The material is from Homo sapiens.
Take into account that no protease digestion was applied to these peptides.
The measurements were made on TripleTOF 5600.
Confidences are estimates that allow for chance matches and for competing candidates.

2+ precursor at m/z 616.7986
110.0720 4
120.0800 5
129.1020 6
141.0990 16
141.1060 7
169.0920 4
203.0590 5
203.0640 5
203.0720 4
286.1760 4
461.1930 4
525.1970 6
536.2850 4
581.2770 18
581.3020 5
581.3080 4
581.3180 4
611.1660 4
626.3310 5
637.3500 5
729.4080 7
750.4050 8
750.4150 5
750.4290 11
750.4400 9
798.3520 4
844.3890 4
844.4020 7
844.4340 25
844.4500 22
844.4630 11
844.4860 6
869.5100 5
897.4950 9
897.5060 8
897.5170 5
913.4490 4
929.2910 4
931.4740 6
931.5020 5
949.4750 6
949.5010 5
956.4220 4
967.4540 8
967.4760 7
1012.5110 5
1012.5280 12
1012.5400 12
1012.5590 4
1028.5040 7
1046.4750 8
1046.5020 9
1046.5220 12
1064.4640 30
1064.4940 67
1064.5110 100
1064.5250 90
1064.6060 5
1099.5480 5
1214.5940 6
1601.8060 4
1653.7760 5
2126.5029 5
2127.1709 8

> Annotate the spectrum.
967.4540  y8
1064.4940  y9 +P
581.2770  y10^2 +P
169.0920  b2 +AP
536.2850  b5 +PNR
637.3500  b6 +T
750.4290  b7 +I
897.4950  b8 +F
1012.5280  b9 +D
1099.5480  b10 +S
203.0640  y2-18
949.4750  y8-18
1046.5020  y9-18
141.0990  a2
869.5100  a8
729.4080  PNRTIF internal
120.0800  F immonium

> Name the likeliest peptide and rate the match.
APPNRTIFDSD
How sure: 99%

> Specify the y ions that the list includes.
y8, y9 and y10.

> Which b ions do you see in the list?
b2, b5, b6, b7, b8, b9 and b10.

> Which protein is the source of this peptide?
Protein TMEPAI (PMEPA1, Q969W9), residues 185 to 195; number of other genes with the same peptide: 1.

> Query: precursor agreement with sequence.
Referenced to the computed m/z of 616.7989, the error is -0.5 ppm.